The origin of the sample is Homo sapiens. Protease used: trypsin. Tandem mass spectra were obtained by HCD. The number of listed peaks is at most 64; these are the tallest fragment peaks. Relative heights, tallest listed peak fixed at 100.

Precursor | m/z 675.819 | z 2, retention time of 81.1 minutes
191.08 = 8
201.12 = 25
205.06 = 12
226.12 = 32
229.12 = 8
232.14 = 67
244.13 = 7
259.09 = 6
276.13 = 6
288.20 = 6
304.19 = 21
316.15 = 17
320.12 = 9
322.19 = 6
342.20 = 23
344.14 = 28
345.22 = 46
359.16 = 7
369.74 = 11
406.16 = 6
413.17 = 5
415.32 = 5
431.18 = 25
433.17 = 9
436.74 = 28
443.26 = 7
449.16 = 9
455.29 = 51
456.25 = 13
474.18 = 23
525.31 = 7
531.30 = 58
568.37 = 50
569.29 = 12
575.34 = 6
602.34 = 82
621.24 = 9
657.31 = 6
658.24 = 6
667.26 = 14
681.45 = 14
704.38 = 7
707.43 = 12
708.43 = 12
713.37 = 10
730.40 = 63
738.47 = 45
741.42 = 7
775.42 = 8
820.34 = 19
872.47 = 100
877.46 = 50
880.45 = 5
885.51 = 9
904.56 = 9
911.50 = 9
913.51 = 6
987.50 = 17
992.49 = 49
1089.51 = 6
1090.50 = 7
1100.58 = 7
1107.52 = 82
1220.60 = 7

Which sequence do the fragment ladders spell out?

Converting the precursor at m/z 675.819 (2+) to neutral mass gives 1349.623 Da.

The y series goes from the C-terminus, and its starting value is water plus a proton (19.018):
y2 232.14: +213.12 = possibly G + R, or N + V (order not shown)
y3 345.22: +113.08 = L/I
y4 531.30: +186.08 = W
y5 602.34: +71.04 = A
y6 730.40: +128.06 = Q
y7 877.46: +147.06 = F
y8 992.49: +115.03 = D
y9 1107.52: +115.03 = D
y10 1220.60: +113.08 = L/I
End of the y ladder to MH+: 130.03 = S with the terminal +43.01

b ions, from the N-terminus, starting at a proton (1.007):
b2 244.13: +243.12 = possibly D + K, or R + S (order not shown)
b3 359.16: +115.03 = D
b4 474.18: +115.02 = D
b5 621.24: +147.06 = F
b7 820.34: +199.10 = possibly A + Q (order not shown)

Result: [Carbamyl]-SLDDFQAWL[gap 213.12], incomplete where a mass is shown. Any L could be I.

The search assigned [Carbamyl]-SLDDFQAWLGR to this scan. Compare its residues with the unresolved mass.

213.12 Da is GR, whose residues add up to 213.123.
Peptide mass: 1349.636 Da (calculated).

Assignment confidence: strong
Peak annotations:
201.12: internal-LD-CO
226.12: b2-H2O
229.12: internal-LD
232.14: y2
244.13: b2
276.13: internal-FQ
344.14: internal-LDD
345.22: y3
359.16: b3
474.18: b4
531.30: y4
602.34: y5
621.24: b5
713.37: y6-NH3
730.40: y6
820.34: b7
877.46: y7
992.49: y8
1089.51: y9-H2O
1090.50: y9-NH3
1107.52: y9
1220.60: y10